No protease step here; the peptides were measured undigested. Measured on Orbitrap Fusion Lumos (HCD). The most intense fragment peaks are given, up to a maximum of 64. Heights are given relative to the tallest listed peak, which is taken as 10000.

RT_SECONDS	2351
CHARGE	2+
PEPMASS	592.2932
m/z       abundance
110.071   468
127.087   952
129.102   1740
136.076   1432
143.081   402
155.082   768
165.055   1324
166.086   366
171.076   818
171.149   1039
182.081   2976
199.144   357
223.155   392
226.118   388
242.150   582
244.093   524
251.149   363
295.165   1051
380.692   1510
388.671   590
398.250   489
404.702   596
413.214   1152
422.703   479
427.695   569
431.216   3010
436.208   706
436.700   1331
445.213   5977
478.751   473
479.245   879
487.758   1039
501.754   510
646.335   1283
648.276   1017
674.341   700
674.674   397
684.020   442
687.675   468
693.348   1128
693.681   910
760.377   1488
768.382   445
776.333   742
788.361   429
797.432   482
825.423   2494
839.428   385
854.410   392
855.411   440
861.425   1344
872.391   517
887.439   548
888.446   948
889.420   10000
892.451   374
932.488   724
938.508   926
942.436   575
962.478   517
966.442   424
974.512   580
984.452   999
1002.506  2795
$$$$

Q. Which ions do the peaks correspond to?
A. y1 +Y = 182.08, y2 +I = 295.17, y7 = 942.44, b2 +LQ = 242.15, b3 +R = 398.25, b5 +TM[Oxidation] = 646.34, b6 +N = 760.38, b6++ = 380.69, b7 +E = 889.42, b7++ = 445.21, b8 +I = 1002.51, b8++ = 501.75, b7-CH4SO = 825.42, b7-NH3 = 872.39, b7-H2O++ = 436.21, b7-NH3++ = 436.70, b8-CH4SO = 938.51, a7 = 861.43, a8 = 974.51, internal-NE = 244.09, immonium Y = 136.08

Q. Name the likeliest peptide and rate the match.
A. LQRTM[Oxidation]NEIY
Confidence in the match: 99%

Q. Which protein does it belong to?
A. Clustered mitochondria protein homolog (CLUH, O75153), residues 1204 to 1212.

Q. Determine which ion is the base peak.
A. m/z 889.420 is labelled b7, which refers to the first 7 residues (LQRTMNE), charge 1+.

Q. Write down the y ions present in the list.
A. y1, y2 and y7.